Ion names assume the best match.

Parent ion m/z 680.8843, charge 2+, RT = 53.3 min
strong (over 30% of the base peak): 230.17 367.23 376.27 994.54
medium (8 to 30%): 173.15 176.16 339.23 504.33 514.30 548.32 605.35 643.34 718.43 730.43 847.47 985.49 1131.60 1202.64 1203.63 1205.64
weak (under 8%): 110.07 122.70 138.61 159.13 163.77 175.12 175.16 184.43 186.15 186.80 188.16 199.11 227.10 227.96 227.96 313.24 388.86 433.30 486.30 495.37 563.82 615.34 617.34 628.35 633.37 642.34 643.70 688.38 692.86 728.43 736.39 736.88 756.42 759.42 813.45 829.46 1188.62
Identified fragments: 110.07 Imm-H; 230.17 intact tag; 339.23 a1; 367.23 b1; 376.27 y1; 486.30 a2; 514.30 b2; 548.32 y3; 605.35 y4; 615.34 a3; 643.34 b3; 718.43 y5; 728.43 a4; 756.42 b4; 813.45 b5; 829.46 y6-H2O; 847.47 y6; 985.49 b7; 994.54 y7
Putative peptide: (tmt)-HFELGGDK(tmt) [99%]
Modified residues: a TMT 6/10/11-plex tag on the N-terminus and a TMT 6/10/11-plex tag on K8
Precursor error: -0.9 ppm
Explained intensity: 60%
Bond coverage: 6 of 7
Measured neutral mass: 1359.754 Da
Order taken from the database: G6-D7

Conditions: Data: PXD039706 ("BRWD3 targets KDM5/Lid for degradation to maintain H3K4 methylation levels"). The sample analysed here came from Drosophila melanogaster. Recorded for this sample: material: embryos; time: 18-24 h after egg laying; extract: anti-HA immunoprecipitation; mixed conditions: BRWD3-HA IP and Oregon-R control IP, 3 replicates each. Digestion protease: trypsin. Instrument = Orbitrap Fusion; fragmentation = HCD.